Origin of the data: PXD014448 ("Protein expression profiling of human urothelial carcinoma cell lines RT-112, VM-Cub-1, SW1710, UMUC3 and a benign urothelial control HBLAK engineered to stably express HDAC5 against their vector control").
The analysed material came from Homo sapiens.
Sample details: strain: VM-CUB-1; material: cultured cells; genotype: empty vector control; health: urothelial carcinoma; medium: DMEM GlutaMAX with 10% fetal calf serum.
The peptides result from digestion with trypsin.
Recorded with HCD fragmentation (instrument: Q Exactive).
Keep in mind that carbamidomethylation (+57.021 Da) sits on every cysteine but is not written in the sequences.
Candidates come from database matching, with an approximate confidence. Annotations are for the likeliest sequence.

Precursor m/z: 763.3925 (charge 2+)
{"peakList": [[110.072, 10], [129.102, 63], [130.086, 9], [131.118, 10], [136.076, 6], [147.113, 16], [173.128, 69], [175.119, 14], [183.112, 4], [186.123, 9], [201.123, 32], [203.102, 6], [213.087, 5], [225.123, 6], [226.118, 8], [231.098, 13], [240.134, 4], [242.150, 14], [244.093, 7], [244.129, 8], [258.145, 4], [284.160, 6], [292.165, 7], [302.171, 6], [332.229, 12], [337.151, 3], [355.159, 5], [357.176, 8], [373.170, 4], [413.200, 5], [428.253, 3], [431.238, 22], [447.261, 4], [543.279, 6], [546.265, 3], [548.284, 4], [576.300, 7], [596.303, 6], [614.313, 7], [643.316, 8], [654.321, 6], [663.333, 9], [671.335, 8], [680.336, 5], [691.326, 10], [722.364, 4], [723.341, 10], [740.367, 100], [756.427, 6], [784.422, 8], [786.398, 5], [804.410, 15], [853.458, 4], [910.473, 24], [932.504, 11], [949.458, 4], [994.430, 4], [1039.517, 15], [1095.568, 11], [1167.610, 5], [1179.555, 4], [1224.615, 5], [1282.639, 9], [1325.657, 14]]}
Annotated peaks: y1+ at 147.113 | y3+ at 332.229 | y5+ at 576.300 | y6+ at 691.326 | y7+ at 804.410 | y8+ at 932.504 | y9+ at 1095.568 | y9++ at 548.284 | y10+ at 1224.615 | y11+ at 1325.657 | y11++ at 663.333 | b2+ at 201.123 | b3+ at 302.171 | y1-H2O+ at 129.102 | y1-NH3+ at 130.086 | y7-H2O+ at 786.398 | y11-H2O++ at 654.321 | b2-H2O+ at 183.112 | b3-H2O+ at 284.160 | b4-H2O+ at 413.200 | a2+ at 173.128 | Y immonium at 136.076
Possible sequences:
#1 TVTEYKIDEDGKK (very strong)
Theoretical neutral mass: 1524.7672 Da | Precursor mass error: +2.2 ppm | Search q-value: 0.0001 | Taxon: Homo sapiens | Observed mass: 1524.770 Da